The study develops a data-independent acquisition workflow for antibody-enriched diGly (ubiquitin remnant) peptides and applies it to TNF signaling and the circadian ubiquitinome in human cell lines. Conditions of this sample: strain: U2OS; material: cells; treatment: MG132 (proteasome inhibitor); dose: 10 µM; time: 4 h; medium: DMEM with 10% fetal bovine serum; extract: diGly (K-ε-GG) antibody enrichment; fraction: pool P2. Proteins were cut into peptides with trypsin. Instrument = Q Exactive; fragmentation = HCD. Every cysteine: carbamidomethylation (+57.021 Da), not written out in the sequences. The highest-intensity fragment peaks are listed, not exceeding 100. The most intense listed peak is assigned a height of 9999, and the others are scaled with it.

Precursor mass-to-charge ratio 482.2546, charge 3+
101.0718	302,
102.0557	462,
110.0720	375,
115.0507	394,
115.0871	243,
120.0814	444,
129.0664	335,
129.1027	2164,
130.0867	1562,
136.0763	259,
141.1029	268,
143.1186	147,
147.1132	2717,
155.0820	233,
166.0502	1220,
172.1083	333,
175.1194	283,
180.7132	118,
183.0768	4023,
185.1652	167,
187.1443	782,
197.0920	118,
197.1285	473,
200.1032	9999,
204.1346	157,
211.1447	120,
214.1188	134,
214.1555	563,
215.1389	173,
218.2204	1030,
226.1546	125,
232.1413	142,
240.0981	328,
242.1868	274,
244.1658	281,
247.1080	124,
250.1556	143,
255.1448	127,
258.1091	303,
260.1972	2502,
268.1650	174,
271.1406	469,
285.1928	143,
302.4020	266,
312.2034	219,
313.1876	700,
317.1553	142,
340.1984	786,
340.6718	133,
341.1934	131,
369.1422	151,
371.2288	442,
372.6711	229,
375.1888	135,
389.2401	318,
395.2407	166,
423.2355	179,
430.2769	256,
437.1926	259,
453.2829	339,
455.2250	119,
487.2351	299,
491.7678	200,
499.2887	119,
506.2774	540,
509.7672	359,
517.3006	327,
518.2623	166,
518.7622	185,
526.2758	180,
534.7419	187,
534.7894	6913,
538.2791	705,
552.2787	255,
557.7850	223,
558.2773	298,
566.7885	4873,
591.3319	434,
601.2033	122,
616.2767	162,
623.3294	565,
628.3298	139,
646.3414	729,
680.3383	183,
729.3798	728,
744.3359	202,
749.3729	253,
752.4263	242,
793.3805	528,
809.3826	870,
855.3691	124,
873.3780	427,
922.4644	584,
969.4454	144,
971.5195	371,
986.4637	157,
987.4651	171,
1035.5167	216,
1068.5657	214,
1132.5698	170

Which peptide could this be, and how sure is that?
{"AQIPK(+114.04)M(+15.99)EQELK": "firm"}

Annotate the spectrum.
immonium Q (101.0718), immonium E (102.0557), y_1-H2O (129.1027), y_1-NH3 (130.0867), y_1 (147.1132), a_2 (172.1083), b_2-NH3 (183.0768), b_2 (200.1032), int(IP) (211.1447), int(EQ-H2O) (240.0981), y_2-H2O (242.1868), int(EQ) (258.1091), y_2 (260.1972), a_3 (285.1928), int(PK(+114.04)-CO) (312.2034), b_3 (313.1876), int(PK(+114.04)) (340.1984), y_3-H2O (371.2288), y_3 (389.2401), int(IPK(+114.04)) (453.2829), int(PK(+114.04)M(+15.99)) (487.2351), y_4-H2O (499.2887), y_4 (517.3006), y_7^2 (518.2623), y_7^2 iso1 (518.7622), y_8-CH4SO^2 (534.7894), y_8-H2O^2 (557.7850), y_8-NH3^2 (558.2773), y_8^2 (566.7885), y_9-CH4SO^2 (591.3319), int(PK(+114.04)M(+15.99)E) (616.2767), y_9^2 (623.3294), y_5-H2O (628.3298), y_5 (646.3414), y_6-CH4SO (729.3798), int(PK(+114.04)M(+15.99)EQ) (744.3359), y_6 (793.3805), int(PK(+114.04)M(+15.99)EQE) (873.3780), y_7-CH4SO (971.5195), y_7 (1035.5167), y_8-CH4SO (1068.5657), y_8 (1132.5698)

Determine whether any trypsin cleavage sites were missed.
No.

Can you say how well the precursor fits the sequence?
Calculated m/z: 482.2537; error: +1.9 ppm.

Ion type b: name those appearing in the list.
b2 and b3.

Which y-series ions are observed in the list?
y1, y2, y3, y4, y5, y6, y7, y8 and y9.